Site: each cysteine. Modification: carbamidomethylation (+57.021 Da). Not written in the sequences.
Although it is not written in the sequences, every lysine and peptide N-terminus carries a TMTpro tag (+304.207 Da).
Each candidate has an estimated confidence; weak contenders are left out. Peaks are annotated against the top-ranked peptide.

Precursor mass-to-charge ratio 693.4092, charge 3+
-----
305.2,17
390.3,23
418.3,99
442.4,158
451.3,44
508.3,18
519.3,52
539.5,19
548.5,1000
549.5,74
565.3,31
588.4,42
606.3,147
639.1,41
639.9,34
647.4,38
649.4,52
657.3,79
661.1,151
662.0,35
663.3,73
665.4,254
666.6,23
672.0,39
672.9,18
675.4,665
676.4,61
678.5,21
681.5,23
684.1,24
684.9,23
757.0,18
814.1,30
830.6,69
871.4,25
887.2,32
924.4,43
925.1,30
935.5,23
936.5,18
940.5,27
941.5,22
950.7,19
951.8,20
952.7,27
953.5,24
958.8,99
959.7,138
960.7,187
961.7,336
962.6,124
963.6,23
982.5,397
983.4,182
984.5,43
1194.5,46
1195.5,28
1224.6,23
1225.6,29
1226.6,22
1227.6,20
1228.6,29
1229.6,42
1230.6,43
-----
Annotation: 451.3 [y1], 982.5 [y6], 548.5 [y7^2], 1194.5 [y8], 418.3 [b1], 565.3 [b2], 390.3 [a1], 1195.5 [y8 isotope]
Assignment: LFYRVLTSDVEK
ID confidence: low, 55%
Other possibilities: IFSNTDPDKK with an M+1 precursor, very low, 20%

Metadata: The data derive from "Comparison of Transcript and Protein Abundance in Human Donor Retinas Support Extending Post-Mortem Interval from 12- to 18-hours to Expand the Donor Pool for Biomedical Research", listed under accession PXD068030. Sampled organism(s): Homo sapiens. Experimental condition: material: retina (macular punch inferior to fovea); mixed in multiplex: post-mortem interval 12 h and 18 h, 7 donors; fraction: high pH fraction 33% acetonitrile. Cleavage enzyme: trypsin. Data were collected with CID fragmentation on Orbitrap Eclipse. Fragment masses are of low resolution, good to about 0.5 m/z.